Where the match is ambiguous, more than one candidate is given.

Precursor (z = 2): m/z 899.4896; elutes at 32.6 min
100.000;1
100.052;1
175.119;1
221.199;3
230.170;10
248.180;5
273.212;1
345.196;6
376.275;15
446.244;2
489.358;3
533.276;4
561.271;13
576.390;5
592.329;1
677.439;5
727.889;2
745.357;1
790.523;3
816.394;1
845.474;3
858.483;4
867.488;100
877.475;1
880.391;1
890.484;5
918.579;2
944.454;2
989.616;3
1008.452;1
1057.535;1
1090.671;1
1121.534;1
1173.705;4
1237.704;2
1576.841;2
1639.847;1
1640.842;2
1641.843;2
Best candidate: [TMT6plex]-DTDM[Oxidation]TAQLTSIK[TMT6plex]
Confidence in the match: 99%
PTMs: a TMT 6/10/11-plex tag on the N-terminus, oxidation on M4 and a TMT 6/10/11-plex tag on K12
Elemental formula: C70[13C]8H134N16[15N]2O27S
Calculated monoisotopic mass: 1796.9596 Da
Bond coverage: 11 of 11
Measured neutral mass: 1796.965 Da
Interpreted peaks: y1 at 376.275, y2 at 489.358, y3 at 576.390, y4 at 677.439, y5 at 790.523, y6 at 918.579, y7 at 989.616, y8 at 1090.671, y9 at 1237.704, b1 at 345.196, b2 at 446.244, b3 at 561.271, b6 at 880.391, b7 at 1008.452, b8 at 1121.534, y9-CH4SO at 1173.705, b5-CH4SO at 745.357, b6-CH4SO at 816.394, b7-CH4SO at 944.454, b8-CH4SO at 1057.535, a3 at 533.276, prec-CH4SO^2 at 867.488, prec-H2O^2 at 890.484, intact tag at 230.170

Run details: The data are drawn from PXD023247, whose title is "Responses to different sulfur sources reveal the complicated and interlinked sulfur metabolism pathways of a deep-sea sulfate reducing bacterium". Organism(s): Oceanidesulfovibrio marinus. Sample conditions: run type: fraction series; strain: CS1; material: cells. Peptides were produced with trypsin as the protease. MS2 spectra: HCD, acquired on Q Exactive Plus.